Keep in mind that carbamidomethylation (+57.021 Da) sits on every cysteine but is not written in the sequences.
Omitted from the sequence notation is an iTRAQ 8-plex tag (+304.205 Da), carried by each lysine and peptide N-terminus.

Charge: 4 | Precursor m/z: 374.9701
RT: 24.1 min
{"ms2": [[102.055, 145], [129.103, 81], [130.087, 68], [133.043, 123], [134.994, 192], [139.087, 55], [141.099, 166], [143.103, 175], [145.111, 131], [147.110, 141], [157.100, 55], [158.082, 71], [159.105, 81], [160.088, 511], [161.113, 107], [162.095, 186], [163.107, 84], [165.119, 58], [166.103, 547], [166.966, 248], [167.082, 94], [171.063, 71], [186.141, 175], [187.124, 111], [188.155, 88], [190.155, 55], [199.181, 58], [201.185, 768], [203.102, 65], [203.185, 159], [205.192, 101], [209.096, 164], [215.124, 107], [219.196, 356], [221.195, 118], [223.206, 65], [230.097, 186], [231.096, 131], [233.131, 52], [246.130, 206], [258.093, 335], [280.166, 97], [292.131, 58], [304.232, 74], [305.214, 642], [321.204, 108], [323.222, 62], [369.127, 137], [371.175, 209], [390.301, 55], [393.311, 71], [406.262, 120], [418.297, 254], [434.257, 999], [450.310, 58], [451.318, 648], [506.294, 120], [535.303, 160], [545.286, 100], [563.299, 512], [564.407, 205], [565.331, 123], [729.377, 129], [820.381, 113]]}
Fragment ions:
451.318	y1 +K
564.407	y2 +L
434.257	b1 +E
563.299	b2 +E
820.381	b4 +PC
545.286	b2-H2O
406.262	a1
535.303	a2
371.175	int(PCL)
102.055	imm. E
133.043	imm. C(cam)
305.214	whole tag
Assignment: EEPCLLK
Probability correct: 0.99
PTMs: only the fixed ones | Matched intensity: 34% | Backbone bonds with an ion: 5 of 6 | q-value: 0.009 | Precursor neutral mass: 1495.851 Da | Order not fixed by the main ion series: P3-C4

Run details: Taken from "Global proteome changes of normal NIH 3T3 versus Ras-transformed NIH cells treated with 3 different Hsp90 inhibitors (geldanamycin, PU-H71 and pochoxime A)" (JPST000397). Species of origin: Mus musculus. Sample conditions: material: cultured fibroblast cells; time: 24 h treatment; medium: DMEM with 10% fetal bovine serum; mixed in run: normal NIH-3T3 and Ras-transformed NIH-3T3 cells treated with vehicle (DMSO), geldanamycin, PU-H71 or pochoxime A. The digest was prepared with trypsin. Data were collected on TripleTOF 5600.